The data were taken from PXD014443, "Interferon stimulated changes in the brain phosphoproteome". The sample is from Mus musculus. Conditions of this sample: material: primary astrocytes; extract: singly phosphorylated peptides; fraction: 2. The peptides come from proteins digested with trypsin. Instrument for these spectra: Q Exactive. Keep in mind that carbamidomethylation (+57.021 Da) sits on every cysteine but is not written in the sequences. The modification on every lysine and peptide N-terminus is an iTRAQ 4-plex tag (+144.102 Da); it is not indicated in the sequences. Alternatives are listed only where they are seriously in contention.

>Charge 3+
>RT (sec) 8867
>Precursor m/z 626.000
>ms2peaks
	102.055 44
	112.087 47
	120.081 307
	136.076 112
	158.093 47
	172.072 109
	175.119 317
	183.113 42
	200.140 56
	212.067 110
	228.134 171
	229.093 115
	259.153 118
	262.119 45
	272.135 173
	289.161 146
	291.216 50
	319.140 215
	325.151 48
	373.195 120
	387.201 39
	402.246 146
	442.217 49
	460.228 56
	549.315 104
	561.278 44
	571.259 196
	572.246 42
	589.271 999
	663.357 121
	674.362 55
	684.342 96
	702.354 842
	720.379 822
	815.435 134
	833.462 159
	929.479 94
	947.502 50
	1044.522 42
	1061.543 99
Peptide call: NNSELLNNLGNFINR (0.99)
PTMs: only the fixed ones; Chemical formula: C77[13C]3H130N25[15N]O26; Matched intensity: 94%; Taxon: Mus musculus; Stretches of unproven order: none
Marked peaks:
589.27 b4
702.35 b5
720.38 y6
175.12 y1
120.08 Imm-F
319.14 internal GNF
571.26 b4-H2O
272.14 y2-NH3
228.13 internal LN
833.46 y7
289.16 y2
402.25 y3
815.44 b6
663.36 y5
373.20 b2
259.15 b1
229.09 internal NN
172.07 internal GN
549.32 y4
1061.54 y9
684.34 b5-H2O
929.48 b7
200.14 internal LN-CO
460.23 b3
674.36 a5
947.50 y8
442.22 b3-H2O
112.09 Imm-R-NH3
158.09 y1-NH3
262.12 internal NF
561.28 a4
102.06 Imm-E
572.25 b4-NH3
1044.52 y9-NH3